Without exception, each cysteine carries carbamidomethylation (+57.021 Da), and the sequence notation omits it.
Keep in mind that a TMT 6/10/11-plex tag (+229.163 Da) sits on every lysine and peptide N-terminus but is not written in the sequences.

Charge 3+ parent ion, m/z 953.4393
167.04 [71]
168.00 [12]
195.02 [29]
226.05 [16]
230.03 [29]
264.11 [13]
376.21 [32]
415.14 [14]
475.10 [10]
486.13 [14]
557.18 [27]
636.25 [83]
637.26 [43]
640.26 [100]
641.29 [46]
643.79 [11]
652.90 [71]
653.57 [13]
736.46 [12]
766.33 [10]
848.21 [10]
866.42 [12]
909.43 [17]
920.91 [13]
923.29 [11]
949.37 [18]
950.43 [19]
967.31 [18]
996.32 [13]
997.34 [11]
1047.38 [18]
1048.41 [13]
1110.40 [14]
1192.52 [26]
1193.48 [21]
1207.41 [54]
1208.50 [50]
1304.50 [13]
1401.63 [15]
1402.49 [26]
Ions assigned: y1 = 376.21, b2 = 415.14, b3 = 486.13, b4 = 557.18, y3 = 636.25, y3 isotope = 637.26, b5-H3PO4 = 640.26, b5-H3PO4 isotope = 641.29, y11-H2O++ = 643.79, y11++ = 652.90, y12++ = 736.46, y6 = 909.43, parent-H3PO4+++ = 920.91, b16-H2O++ or b16-NH3++ = 923.29, b8-H3PO4 = 967.31, y7 = 996.32, b8-H2O or b19++ = 1047.38, y9 = 1110.40, b10-H3PO4 = 1192.52, b10-H3PO4 isotope = 1193.48, y10 = 1207.41, y10 isotope = 1208.50, y11 = 1304.50
Peptide call: GQAAT[Phospho]PETPQPS[Phospho]PPGGSGSEPYK
Match probability: 80%
Also possible: GQAATPET[Phospho]PQPS[Phospho]PPGGSGSEPYK (confidence 15%)
The peaks do not settle the modification site.
Source protein: Hepatocyte nuclear factor 4-alpha (HNF4A, P41235) | Protein positions: 425-447 | Protein's organism: Homo sapiens | Measured neutral mass: 2857.296 Da

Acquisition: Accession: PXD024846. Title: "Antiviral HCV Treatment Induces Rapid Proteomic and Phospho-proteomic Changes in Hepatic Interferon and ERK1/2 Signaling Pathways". The biological material was derived from Homo sapiens. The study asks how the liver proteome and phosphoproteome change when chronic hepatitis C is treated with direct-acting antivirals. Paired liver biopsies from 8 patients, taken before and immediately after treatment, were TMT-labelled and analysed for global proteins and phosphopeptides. Source instrument: Orbitrap Fusion. Fragment tolerance: 0.5 m/z.